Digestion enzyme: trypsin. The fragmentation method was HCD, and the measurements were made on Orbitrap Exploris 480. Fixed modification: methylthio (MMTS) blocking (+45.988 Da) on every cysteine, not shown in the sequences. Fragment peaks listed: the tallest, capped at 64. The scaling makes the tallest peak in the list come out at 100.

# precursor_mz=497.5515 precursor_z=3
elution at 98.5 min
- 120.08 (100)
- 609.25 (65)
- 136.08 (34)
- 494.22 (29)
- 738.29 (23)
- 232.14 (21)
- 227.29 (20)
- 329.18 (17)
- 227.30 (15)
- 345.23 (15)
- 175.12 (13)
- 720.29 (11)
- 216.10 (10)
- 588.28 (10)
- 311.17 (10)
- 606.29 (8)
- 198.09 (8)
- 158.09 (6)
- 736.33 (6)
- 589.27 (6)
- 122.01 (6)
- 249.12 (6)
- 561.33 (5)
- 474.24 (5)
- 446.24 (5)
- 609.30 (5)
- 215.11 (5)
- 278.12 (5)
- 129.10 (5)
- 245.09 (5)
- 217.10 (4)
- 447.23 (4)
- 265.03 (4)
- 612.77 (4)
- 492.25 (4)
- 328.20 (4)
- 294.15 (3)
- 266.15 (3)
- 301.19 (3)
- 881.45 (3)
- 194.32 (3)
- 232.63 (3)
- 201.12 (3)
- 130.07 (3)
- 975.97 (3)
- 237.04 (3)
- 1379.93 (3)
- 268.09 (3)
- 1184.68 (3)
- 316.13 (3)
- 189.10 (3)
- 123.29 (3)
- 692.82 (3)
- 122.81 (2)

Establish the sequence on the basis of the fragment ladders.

The precursor is at m/z 497.5515, its charge is 3+, and its neutral mass is 1489.633 Da.

y ladder (C-terminus first), start = water + proton (19.018):
y1 175.12: +156.10 = R
y2 232.14: +57.02 = G
y3 345.23: +113.09 = L/I
y4 494.22: +148.99 = C(+45.99)
y5 609.25: +115.03 = D
y6 738.29: +129.04 = E
Subtract the last y ion from the whole peptide (MH+): 752.35 = a stretch of undetermined residues

For the b series, read from the N-terminus and start from a proton (1.007):
b2 216.10: +215.09 = a mass that would fit N + T, or Q + S
b3 329.18: +113.08 = L/I
b4 492.25: +163.07 = Y
b5 606.29: +114.04 = N

b 606.29 plus y 738.29 differs from the neutral mass plus two protons by 147.07 = F

The steps fix [215.09 Da]LYNFEDCLGR, where a mass stands for residues that they leave open. Each L may be isoleucine.

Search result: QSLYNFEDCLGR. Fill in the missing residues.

Gap 215.09 -> QS (215.091)
The whole peptide comes to 1489.633 Da, against 1489.633 measured.

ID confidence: 0.99
Fragment ions: {"175.12": "y1", "232.14": "y2", "345.23": "y3", "494.22": "y4", "609.25": "y5", "738.29": "y6", "216.10": "b2", "329.18": "b3", "492.25": "b4", "606.29": "b5", "158.09": "y1-NH3", "215.11": "y2-NH3", "328.20": "y3-NH3", "720.29": "y6-H2O", "198.09": "b2-H2O", "311.17": "b3-H2O", "474.24": "b4-H2O", "588.28": "b5-H2O", "736.33": "b6-NH3", "301.19": "a3", "201.12": "internal-SL", "237.04": "internal-DC-CO", "265.03": "internal-DC", "278.12": "internal-YN", "120.08": "Imm-F", "136.08": "Imm-Y"}